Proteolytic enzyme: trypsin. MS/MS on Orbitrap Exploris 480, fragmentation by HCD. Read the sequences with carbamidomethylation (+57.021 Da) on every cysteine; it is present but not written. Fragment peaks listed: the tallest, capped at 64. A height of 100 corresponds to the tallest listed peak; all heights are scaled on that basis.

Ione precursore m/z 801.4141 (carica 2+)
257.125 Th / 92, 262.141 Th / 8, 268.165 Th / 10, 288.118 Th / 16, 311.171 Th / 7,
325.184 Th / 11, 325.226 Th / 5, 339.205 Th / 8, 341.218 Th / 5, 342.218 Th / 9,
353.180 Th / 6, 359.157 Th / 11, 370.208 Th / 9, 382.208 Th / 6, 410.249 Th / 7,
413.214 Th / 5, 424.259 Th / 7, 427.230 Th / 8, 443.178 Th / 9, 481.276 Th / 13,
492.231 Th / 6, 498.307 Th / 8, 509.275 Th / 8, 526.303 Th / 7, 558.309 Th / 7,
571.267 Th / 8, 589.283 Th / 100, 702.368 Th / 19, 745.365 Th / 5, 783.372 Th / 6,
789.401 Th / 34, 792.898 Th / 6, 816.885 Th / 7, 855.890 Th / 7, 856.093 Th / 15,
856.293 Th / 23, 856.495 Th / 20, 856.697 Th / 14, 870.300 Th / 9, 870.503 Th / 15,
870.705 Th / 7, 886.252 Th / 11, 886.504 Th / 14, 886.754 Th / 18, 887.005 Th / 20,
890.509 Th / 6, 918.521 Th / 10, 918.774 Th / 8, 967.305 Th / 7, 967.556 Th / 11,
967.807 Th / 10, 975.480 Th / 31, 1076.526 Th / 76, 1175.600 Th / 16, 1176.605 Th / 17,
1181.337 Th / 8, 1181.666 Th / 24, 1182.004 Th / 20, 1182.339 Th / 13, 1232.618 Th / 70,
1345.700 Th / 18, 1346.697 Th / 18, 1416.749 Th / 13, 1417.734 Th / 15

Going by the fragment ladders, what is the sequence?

The precursor at m/z 801.4141 with charge 2+ has a neutral mass of 1600.814 Da.

Starting from water plus a proton (19.018), the y series reads from the C-terminus:
y2 262.141: +243.123 = possibly D + K, or R + S
y4 492.231: +230.090 = possibly E + T, or M + V
y5 589.283: +97.052 = P
y6 702.368: +113.085 = L/I
y7 789.401: +87.033 = S
y8 975.480: +186.079 = W
y9 1076.526: +101.046 = T
y10 1175.600: +99.074 = V
y11 1232.618: +57.018 = G
y12 1345.700: +113.082 = L/I
y13 1416.749: +71.049 = A
Between the last y ion and the whole peptide (MH+): 185.07 = possibly A + N, or G + Q

From the N-terminus, the b series, with one proton (1.007) as its origin:
b(n) 257.125: +256.118 = possibly Q + Q
b(n) 370.208: +113.083 = L/I
b(n) 427.230: +57.022 = G
b(n) 526.303: +99.073 = V

Result: (185.07 Da)ALGVTWSLP(230.090 Da)(243.123 Da), incomplete where a mass is shown. L stands for leucine or isoleucine, which have the same mass.

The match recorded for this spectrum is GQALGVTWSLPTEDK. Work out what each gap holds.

Gap 185.07 -> GQ (185.080)
Gap 230.090 -> TE (230.090)
Gap 243.123 -> DK (243.122)
Its calculated mass is 1600.810 Da, and the precursor gives 1600.814.

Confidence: 99%
Labelled peaks: y5 (589.28); b3 (257.13); y9 (1076.53); y11 (1232.62); y7 (789.40); y8 (975.48); y6 (702.37); y12 isotope (1346.70); y12 (1345.70); y10 isotope (1176.61); y10 (1175.60); y13 (1416.75); b4 (370.21); PTED internal (443.18); a6 (498.31); b6-NH3 (509.28); y2 (262.14); b5 (427.23); b6 (526.30); b4-NH3 (353.18); parent-NH3++ (792.90); y4 (492.23); ALGV internal (341.22)